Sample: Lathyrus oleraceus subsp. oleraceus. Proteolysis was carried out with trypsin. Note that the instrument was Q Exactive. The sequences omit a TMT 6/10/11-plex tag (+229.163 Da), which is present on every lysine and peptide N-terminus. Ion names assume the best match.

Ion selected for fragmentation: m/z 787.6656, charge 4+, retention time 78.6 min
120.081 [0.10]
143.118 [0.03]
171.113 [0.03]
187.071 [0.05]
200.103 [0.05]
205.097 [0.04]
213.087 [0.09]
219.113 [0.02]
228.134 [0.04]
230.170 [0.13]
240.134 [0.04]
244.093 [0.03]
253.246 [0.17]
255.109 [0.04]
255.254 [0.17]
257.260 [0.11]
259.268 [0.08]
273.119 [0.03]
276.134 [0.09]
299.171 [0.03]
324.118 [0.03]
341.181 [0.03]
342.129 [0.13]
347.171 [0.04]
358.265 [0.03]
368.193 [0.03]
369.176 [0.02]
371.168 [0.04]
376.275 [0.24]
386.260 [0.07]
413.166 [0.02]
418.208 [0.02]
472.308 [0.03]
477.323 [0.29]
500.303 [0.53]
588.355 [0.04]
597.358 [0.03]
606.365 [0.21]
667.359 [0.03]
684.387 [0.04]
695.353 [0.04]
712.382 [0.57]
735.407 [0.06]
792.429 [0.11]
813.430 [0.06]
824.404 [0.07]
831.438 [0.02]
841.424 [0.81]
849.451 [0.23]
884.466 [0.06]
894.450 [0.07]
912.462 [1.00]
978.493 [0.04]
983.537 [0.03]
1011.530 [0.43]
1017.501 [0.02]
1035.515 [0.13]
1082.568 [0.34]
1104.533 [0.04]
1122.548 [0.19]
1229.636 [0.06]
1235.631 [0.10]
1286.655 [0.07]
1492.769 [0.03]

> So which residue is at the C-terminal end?
K, lysine.

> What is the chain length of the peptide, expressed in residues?
Residues: 28.

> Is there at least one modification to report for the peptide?
No reportable modification.

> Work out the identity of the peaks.
120.081 (F immonium) | 143.118 (internal-AV-CO) | 171.113 (internal-AV) | 187.071 (internal-GE) | 200.103 (internal-GAA) | 205.097 (internal-FG) | 213.087 (internal-PD) | 219.113 (internal-AF) | 228.134 (internal-VQ) | 230.170 (tag ion) | 244.093 (internal-GEG) | 255.109 (internal-QGS-H2O) | 273.119 (internal-QGS) | 276.134 (internal-AFG) | 299.171 (internal-AVQ) | 324.118 (internal-PDE-H2O) | 342.129 (internal-PDE) | 347.171 (internal-AFGA) | 358.265 (a(2)) | 376.275 (y(1)) | 386.260 (b(2)) | 413.166 (internal-PDEA) | 472.308 (a(3)) | 477.323 (y(2)) | 500.303 (b(3)) | 588.355 (y(3)-H2O) | 597.358 (b(4)) | 606.365 (y(3)) | 684.387 (a(5)) | 695.353 (b(5)-NH3) | 712.382 (b(5)) | 735.407 (y(4)) | 792.429 (y(5)) | 813.430 (a(6)) | 824.404 (b(6)-NH3) | 831.438 (y(6)-H2O) | 841.424 (b(6)) | 849.451 (y(6)) | 884.466 (a(7)) | 894.450 (b(7)-H2O) | 912.462 (b(7)) | 978.493 (y(7)) | 983.537 (a(8)) | 1011.530 (b(8)) | 1017.501 (y(8)-H2O) | 1035.515 (y(8)) | 1082.568 (b(9)) | 1104.533 (y(9)-H2O) | 1122.548 (y(9)) | 1229.636 (b(10)) | 1235.631 (y(10)) | 1286.655 (b(11)) | 1492.769 (y(13))

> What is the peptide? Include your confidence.
GVNPDEAVAFGAAVQGSILSGEGGEETK (secure, 99%)

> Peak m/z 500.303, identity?
m/z 500.303 represents b(3), namely the first 3 residues (GVN), charge 1+.

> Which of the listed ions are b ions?
b2, b3, b4, b5, b6, b7, b8, b9, b10 and b11.

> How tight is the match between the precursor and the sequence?
The theoretical m/z is 787.6607, which gives an error of +6.2 ppm.